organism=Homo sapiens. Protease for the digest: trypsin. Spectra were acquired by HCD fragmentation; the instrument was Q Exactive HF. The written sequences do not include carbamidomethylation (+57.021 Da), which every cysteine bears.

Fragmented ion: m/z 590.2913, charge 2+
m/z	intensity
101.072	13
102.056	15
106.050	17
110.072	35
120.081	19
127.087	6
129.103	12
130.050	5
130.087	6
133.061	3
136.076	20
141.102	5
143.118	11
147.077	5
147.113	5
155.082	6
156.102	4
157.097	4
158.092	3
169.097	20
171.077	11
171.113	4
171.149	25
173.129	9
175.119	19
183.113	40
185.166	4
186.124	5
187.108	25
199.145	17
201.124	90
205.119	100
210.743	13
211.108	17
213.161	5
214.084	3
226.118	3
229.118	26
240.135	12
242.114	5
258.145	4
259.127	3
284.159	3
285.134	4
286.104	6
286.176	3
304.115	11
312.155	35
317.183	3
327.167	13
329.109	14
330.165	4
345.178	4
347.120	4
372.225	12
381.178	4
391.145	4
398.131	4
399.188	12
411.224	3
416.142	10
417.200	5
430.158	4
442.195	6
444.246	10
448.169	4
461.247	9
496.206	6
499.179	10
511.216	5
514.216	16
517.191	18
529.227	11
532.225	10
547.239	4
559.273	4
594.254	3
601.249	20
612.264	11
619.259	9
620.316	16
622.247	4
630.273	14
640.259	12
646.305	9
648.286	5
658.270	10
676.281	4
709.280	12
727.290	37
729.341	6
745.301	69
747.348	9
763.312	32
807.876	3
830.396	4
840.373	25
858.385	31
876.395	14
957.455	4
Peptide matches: {"EVTSDSGSIVVS": "99%"}
PTMs: none | Theoretical neutral mass: 1178.5667 Da | Precursor mass error: +1.2 ppm | Share of listed intensity explained: 52% | Cleavages seen: 10 of 11 | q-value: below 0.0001 | Taxon: Homo sapiens | Order not shown by the fragments: E1-V2
Assignments: {"205.119": "y2", "201.124": "a2", "745.301": "b8-H2O", "312.155": "b3-H2O", "763.312": "b8", "858.385": "b9-H2O", "229.118": "b2", "187.108": "y2-H2O", "171.149": "int. VV-CO", "601.249": "b6-H2O", "199.145": "int. VV", "106.050": "y1", "211.108": "b2-H2O", "514.216": "b5-H2O", "102.056": "a1", "876.395": "b9", "399.188": "b4-H2O", "240.135": "int. GSI-H2O", "304.115": "int. TSD", "532.225": "b5", "658.270": "b7-H2O", "619.259": "b6", "286.104": "int. TSD-H2O", "648.286": "a7", "417.200": "b4", "213.161": "int. IV", "957.455": "b10-H2O", "345.178": "int. SGSI", "258.145": "int. GSI", "676.281": "b7", "185.166": "int. IV-CO", "347.120": "int. SDSG", "330.165": "b3", "391.145": "int. TSDS", "286.176": "y3-H2O"}